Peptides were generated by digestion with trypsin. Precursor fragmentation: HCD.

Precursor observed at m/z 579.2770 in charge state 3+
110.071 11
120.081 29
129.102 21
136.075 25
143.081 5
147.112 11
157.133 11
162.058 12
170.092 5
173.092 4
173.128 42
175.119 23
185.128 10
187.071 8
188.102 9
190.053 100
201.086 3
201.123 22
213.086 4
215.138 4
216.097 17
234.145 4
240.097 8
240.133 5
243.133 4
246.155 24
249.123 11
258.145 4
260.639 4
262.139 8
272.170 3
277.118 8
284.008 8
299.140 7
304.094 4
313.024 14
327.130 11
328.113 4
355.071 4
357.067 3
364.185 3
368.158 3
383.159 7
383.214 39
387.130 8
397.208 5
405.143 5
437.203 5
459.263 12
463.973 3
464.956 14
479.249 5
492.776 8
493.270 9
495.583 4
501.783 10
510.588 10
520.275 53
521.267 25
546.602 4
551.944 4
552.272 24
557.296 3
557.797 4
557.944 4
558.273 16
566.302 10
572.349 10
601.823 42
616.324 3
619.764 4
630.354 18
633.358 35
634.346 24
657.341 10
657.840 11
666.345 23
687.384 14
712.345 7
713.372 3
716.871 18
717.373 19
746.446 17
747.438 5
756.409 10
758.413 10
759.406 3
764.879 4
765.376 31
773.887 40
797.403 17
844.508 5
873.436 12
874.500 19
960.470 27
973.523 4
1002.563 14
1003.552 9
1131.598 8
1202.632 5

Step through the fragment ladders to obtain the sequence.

The precursor at m/z 579.2770, charge 3+, has a neutral mass of 1734.809 Da.

We read the y series from the C-terminus, starting from water plus a proton (19.018):
y1 175.119: +156.101 = R
y2 246.155: +71.036 = A
y3 383.214: +137.059 = H
y4 520.275: +137.061 = H
y5 633.358: +113.083 = L/I
y6 746.446: +113.088 = L/I
y7 874.500: +128.054 = Q
y8 1002.563: +128.063 = Q
y9 1131.598: +129.035 = E
y10 1202.632: +71.034 = A
Whole peptide (MH+) minus the last y ion: 533.18 = an open gap

b series | from N-terminus | start H+ (1.007):
b1 190.053: +189.046 = M(+15.99) with the terminal +42.01
b2 304.094: +114.041 = N
b3 405.143: +101.049 = T

The complement of y 1202.632 lies 129.05 from b 405.143: E

Record: peptide (+42.01)-M(+15.99)NTEAEQQLLHHAR, matched; mass 1734.811 Da, calculated. Telling L from I takes more than these masses.

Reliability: 99%
Annotation:
y1: 175.12
y2: 246.16
y3: 383.21
y4: 520.28
y4^2+: 260.64
y5: 633.36
y6: 746.45
y7: 874.50
y8: 1002.56
y8^2+: 501.78
y9: 1131.60
y9^2+: 566.30
y10: 1202.63
y10^2+: 601.82
y11^2+: 666.35
y12^2+: 716.87
y13^2+: 773.89
b1: 190.05
b2: 304.09
b3: 405.14
y5-NH3: 616.32
y8-NH3^2+: 493.27
y9-H2O^2+: 557.30
y9-NH3^2+: 557.80
y11-H2O^2+: 657.34
y13-H2O^2+: 764.88
y13-NH3^2+: 765.38
b2-CH4SO: 240.10
b3-H2O: 387.13
a1: 162.06
precursor-CH4SO^3+: 557.94
int EA-CO: 173.09
int NT-CO: 188.10
int EA: 201.09
int NT: 216.10
H immonium: 110.07
y11-H2O^2+ isotope: 657.84
y12^2+ isotope: 717.37